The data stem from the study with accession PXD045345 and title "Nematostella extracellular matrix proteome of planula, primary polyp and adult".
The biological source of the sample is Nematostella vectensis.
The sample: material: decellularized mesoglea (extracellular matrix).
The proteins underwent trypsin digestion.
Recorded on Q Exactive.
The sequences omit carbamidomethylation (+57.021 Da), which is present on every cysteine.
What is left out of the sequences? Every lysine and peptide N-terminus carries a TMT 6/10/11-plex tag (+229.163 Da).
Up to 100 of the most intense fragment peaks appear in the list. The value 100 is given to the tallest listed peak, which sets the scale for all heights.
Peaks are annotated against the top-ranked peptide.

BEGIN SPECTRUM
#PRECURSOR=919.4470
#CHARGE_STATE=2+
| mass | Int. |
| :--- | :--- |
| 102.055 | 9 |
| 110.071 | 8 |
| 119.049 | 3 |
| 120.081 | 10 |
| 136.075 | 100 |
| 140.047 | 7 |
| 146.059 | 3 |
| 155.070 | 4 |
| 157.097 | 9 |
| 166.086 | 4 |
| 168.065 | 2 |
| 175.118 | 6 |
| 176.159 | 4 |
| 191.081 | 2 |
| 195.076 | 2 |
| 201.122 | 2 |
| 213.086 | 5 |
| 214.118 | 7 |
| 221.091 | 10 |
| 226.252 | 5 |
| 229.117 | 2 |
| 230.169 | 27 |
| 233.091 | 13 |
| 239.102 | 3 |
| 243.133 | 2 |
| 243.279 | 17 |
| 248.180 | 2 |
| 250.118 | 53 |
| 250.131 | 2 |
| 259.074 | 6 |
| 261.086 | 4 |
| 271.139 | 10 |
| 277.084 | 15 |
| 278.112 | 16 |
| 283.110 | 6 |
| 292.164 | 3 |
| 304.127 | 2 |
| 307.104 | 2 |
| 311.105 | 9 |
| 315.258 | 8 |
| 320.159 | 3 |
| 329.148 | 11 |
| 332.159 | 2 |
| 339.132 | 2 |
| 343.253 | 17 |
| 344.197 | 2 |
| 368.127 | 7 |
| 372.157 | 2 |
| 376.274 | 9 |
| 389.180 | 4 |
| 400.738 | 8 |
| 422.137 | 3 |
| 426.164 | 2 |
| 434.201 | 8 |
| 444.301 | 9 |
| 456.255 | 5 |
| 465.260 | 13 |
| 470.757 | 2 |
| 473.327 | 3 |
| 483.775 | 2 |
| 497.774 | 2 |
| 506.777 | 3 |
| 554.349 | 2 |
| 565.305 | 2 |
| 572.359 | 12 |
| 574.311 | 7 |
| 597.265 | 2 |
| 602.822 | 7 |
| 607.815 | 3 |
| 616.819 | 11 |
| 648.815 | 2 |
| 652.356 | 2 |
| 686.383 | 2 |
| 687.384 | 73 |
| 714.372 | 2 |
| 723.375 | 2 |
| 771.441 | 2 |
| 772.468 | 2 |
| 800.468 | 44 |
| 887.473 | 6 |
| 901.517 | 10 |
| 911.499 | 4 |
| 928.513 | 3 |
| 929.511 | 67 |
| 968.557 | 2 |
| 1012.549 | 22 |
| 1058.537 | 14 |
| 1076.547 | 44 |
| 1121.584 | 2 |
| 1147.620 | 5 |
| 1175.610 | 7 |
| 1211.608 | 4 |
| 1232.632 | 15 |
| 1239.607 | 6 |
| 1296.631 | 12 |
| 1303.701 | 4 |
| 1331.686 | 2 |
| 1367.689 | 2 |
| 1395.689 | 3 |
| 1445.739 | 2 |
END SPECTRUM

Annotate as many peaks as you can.
166.086: y1 +F
329.148: y2 +Y
343.253: b1 +I
444.301: b2 +T
572.359: b3 +Q
687.384: b4 +D
800.468: b5 +L
929.511: b6 +E
1076.547: b7 +M(+15.99)
1239.607: b8 +Y
1296.631: b9 +G
1395.689: b10 +V
426.164: y3-NH3
554.349: b3-H2O
911.499: b6-H2O
1012.549: b7-CH4SO
1058.537: b7-H2O
1175.610: b8-CH4SO
1232.632: b9-CH4SO
1445.739: b11-CH4SO
315.258: a1
901.517: a6
1211.608: a8
157.097: internal GV
201.122: internal DL-CO
214.118: internal VN
221.091: internal YG
229.117: internal DL
243.133: internal LE
250.118: internal NY-CO
259.074: internal EM(+15.99)-H2O
271.139: internal GVN
277.084: internal EM(+15.99)
278.112: internal NY
283.110: internal M(+15.99)Y-CO
311.105: internal M(+15.99)Y
320.159: internal YGV
368.127: internal M(+15.99)YG
434.201: internal YGVN
102.055: imm. E
120.081: imm. F
136.075: imm. Y
230.169: tag ion

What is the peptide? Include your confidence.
{"ITQDLEM(+15.99)YGVNYF": "99%"}

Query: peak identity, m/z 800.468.
m/z 800.468: b5, the first 5 residues (ITQDL), charge 1+.

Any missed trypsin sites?
No missed cleavages.

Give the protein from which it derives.
FERM domain-containing protein (NEMVEDRAFT_v1g247943, A7SXF9), residues 196 to 208.